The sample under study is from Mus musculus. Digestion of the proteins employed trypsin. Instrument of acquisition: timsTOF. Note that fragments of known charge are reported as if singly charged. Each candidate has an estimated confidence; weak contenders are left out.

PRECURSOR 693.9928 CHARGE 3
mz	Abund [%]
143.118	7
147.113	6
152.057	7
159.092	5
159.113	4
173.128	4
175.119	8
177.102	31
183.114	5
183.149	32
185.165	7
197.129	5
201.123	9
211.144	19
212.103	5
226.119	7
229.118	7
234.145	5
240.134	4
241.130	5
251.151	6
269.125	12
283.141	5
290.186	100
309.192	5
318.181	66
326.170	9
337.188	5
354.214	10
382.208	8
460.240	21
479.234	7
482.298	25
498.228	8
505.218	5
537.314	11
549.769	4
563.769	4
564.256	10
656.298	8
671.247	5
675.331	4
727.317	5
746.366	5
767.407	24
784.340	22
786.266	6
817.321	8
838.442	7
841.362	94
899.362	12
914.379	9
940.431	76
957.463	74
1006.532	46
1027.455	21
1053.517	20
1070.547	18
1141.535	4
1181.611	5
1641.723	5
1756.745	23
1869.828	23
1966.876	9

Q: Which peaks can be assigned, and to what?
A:
175.12,y1
564.26,y4
727.32,y5
841.36,y7
940.43,y8
1053.52,y9
1181.61,y10
1641.72,y14
1756.75,y15
1869.83,y16
1966.88,y17
656.30,y17+++
211.14,b2
784.34,b7
899.36,b8
1027.46,b9
183.15,a2
326.17,internal PLD

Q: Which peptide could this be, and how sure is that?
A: LPLDDDDDKIVGGYTC[+57.0215]QR - high, 99%